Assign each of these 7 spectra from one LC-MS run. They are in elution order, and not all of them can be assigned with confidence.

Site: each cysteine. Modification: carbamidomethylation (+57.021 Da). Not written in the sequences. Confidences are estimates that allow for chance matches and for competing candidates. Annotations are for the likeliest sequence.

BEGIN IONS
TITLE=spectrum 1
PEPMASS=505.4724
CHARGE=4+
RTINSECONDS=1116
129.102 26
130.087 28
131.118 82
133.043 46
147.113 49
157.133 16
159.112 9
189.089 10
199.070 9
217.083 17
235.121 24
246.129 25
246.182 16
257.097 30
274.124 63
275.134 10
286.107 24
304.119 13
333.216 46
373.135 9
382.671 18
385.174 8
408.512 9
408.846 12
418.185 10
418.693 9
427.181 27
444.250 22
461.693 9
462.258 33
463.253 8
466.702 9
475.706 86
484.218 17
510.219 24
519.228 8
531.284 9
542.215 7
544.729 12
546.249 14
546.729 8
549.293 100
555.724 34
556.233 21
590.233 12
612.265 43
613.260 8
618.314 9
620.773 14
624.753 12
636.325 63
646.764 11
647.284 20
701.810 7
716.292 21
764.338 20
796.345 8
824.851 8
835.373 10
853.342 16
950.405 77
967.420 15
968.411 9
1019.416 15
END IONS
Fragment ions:
| m/z | ion |
|---|---|
| 147.113 | y1 +K |
| 246.182 | y2 +V |
| 333.216 | y3 +S |
| 462.258 | y4 +E |
| 549.293 | y5 +S |
| 636.325 | y6 +S |
| 796.345 | y7 +C |
| 824.851 | y14²⁺ |
| 274.124 | b2 +LC |
| 519.228 | b8²⁺ |
| 612.265 | b10²⁺ +AD |
| 408.512 | b10³⁺ |
| 129.102 | y1-H2O |
| 130.087 | y1-NH3 |
| 444.250 | y4-H2O |
| 531.284 | y5-H2O |
| 618.314 | y6-H2O |
| 510.219 | b8-H2O²⁺ |
| 246.129 | a2 |
| 286.107 | internal-SSE-H2O |
| 304.119 | internal-SSE |
| 764.338 | internal-PHERED |
| 133.043 | imm C(cam) |
| 408.846 | b10³⁺+i |
Suggested sequence: LCPHEREDADCSSESVK
Probability correct: 0.99
Calculated mass: 2017.8470 Da
Intensity explained: 48%
Stretches of unproven order: L1-C2, H4-D8, A9-D10

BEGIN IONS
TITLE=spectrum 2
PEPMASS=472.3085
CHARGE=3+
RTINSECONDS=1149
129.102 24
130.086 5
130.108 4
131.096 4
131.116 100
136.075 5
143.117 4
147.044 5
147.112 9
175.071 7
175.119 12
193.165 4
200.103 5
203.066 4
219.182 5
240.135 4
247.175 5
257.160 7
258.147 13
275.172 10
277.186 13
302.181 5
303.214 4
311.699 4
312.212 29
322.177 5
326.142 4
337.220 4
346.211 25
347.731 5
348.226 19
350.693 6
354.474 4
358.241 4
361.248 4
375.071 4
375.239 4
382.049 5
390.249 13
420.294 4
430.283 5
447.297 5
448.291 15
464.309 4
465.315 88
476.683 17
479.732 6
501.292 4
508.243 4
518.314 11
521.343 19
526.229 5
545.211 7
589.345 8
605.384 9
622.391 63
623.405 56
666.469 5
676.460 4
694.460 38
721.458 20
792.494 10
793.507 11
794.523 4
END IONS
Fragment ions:
| m/z | ion |
|---|---|
| 175.119 | y1 +R |
| 694.460 | y5 |
| 347.731 | y5²⁺ |
| 793.507 | y6 +V |
| 622.391 | b6 |
| 721.458 | b7 +V |
Suggested sequence: IQGLIPVLLRHR
Probability correct: 0.50

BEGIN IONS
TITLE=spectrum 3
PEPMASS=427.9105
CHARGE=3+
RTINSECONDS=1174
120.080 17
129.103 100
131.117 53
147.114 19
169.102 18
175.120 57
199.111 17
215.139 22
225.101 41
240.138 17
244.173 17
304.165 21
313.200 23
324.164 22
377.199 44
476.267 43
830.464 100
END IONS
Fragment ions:
| m/z | ion |
|---|---|
| 175.120 | y1 +R |
| 377.199 | y3 +MA |
| 476.267 | y4 +V |
| 830.464 | y8 |
| 225.101 | internal-SH |
Suggested sequence: VSHKPSGLVMAR
Probability correct: 0.90
Calculated mass: 1280.7023 Da
Intensity explained: 45%
Stretches of unproven order: V1-K4, P5-L8, M10-A11

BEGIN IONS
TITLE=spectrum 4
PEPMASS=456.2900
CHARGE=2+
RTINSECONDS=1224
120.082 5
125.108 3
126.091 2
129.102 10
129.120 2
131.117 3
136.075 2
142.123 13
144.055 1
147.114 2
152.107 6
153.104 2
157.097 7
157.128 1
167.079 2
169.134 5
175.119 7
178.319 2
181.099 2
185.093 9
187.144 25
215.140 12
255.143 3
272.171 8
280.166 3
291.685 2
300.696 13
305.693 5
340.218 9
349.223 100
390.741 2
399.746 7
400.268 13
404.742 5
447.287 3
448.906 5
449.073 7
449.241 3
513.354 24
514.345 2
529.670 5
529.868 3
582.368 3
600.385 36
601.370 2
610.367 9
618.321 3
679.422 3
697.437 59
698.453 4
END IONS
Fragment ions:
| m/z | ion |
|---|---|
| 147.114 | y1 +K |
| 600.385 | y5 |
| 300.696 | y5²⁺ |
| 697.437 | y6 +P |
| 349.223 | y6²⁺ |
| 215.140 | b2 +TL |
| 129.102 | y1-H2O |
| 679.422 | y6-H2O |
| 340.218 | y6-H2O²⁺ |
| 187.144 | a2 |
| 447.287 | parent-H2O²⁺ |
| 157.097 | internal-SP-CO |
| 185.093 | internal-SP |
Suggested sequence: TLPIRSPK
Probability correct: 0.65

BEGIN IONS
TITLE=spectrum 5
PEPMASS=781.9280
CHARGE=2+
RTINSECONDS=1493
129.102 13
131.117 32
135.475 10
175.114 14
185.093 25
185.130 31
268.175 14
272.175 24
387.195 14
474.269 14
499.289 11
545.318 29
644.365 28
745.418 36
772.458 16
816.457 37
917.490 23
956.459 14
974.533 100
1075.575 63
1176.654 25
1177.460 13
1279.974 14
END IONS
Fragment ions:
| m/z | ion |
|---|---|
| 272.175 | y2 +PR |
| 474.269 | y4 +TT |
| 644.365 | y6 +VA |
| 745.418 | y7 +T |
| 816.457 | y8 +A |
| 917.490 | y9 +T |
| 974.533 | y10 +G |
| 1075.575 | y11 +T |
| 185.130 | b2 +IA |
Suggested sequence: IATTTTGTATVATTPR
Probability correct: 0.99
Calculated mass: 1561.8312 Da
Intensity explained: 59%
Stretches of unproven order: I1-A2, V11-A12, P15-R16

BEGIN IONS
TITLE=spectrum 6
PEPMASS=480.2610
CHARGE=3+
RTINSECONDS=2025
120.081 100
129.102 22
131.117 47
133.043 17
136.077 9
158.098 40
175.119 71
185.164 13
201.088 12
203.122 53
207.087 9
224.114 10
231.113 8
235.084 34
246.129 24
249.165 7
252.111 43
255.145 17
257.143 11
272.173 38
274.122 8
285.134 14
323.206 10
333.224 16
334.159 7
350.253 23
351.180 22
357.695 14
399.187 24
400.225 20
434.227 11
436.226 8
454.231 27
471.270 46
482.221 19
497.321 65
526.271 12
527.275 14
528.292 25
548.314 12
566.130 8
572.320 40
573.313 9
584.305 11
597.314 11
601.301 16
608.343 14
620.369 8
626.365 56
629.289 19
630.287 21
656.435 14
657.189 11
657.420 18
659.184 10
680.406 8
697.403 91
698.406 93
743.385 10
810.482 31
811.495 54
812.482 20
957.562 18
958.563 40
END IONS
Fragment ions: none made
Suggested sequence: unknown

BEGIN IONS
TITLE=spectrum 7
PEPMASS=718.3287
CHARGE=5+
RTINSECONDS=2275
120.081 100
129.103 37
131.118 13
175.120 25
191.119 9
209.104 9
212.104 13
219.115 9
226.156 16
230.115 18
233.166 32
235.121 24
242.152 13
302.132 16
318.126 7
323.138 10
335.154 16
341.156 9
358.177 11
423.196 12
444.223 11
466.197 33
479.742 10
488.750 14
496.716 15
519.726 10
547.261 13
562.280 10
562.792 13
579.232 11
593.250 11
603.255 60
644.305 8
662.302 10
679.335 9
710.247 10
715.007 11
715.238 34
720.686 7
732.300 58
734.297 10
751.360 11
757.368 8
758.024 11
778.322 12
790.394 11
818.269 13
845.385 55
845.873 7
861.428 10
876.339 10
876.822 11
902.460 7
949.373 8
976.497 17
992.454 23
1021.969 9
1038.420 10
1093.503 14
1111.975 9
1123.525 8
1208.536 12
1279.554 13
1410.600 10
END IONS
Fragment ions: none made
Suggested sequence: no confident match

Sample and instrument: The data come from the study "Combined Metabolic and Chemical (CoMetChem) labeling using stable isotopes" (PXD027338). The sample is from Mus musculus. Recorded for this sample: strain: RAW 264.7; material: histones from macrophage cell nuclei; extract: acid extraction, chemical acetylation with 13C4,D6-acetic anhydride, tryptic digest; method: nano-LC-MS/MS, Orbitrap, DDA with inclusion list. Digestion of the proteins employed trypsin. The data were collected using HCD fragmentation.